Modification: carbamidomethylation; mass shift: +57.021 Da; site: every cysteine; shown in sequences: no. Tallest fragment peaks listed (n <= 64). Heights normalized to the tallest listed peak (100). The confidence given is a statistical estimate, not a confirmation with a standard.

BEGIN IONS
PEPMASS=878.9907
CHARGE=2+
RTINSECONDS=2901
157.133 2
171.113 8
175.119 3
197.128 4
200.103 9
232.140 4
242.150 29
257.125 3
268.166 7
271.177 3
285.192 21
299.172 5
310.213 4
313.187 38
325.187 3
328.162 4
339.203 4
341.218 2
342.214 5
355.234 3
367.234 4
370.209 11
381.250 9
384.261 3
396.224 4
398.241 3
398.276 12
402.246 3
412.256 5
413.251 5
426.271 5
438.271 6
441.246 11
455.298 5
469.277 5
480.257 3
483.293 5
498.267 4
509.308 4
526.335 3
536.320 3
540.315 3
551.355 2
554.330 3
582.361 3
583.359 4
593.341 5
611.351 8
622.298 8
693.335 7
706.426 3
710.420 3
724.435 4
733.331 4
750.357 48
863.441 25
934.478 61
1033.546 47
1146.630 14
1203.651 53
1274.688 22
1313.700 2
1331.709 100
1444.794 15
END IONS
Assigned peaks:
175.119  y1 +R
232.140  y2 +G
402.246  y4 +GI
622.298  y6 +GM(diox)
693.335  y7 +A
750.357  y8 +G
863.441  y9 +I
934.478  y10 +A
1033.546  y11 +V
1146.630  y12 +L
1203.651  y13 +G
1274.688  y14 +A
1331.709  y15 +G
1444.794  y16 +I
171.113  b2 +LG
242.150  b3 +A
313.187  b4 +A
426.271  b5 +I
483.293  b6 +G
554.330  b7 +A
611.351  b8 +G
724.435  b9 +L
733.331  y8-NH3
536.320  b7-H2O
593.341  b8-H2O
706.426  b9-H2O
285.192  a4
398.276  a5
455.298  a6
526.335  a7
583.359  a8
200.103  internal GAA
299.172  internal IGAG
341.218  internal AGLV
Ranked matches:
1. LGAAIGAGLVAIGAGM(diox)GIGR, fairly high, 90%
Modifications: dioxidation on M16
Monoisotopic mass: 1755.9665 Da
Explained intensity: 82%
Backbone bonds with an ion: 16 of 19
Observed mass: 1755.967 Da
Order taken from the database: L1-G2, G15-M16, G17-I18

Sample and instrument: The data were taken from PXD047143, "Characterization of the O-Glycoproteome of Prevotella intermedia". Sample: Prevotella intermedia ATCC 25611 = DSM 20706. Conditions of this sample: strain: ATCC 25611. The peptides come from proteins digested with trypsin. Which instrument? Orbitrap Fusion Lumos.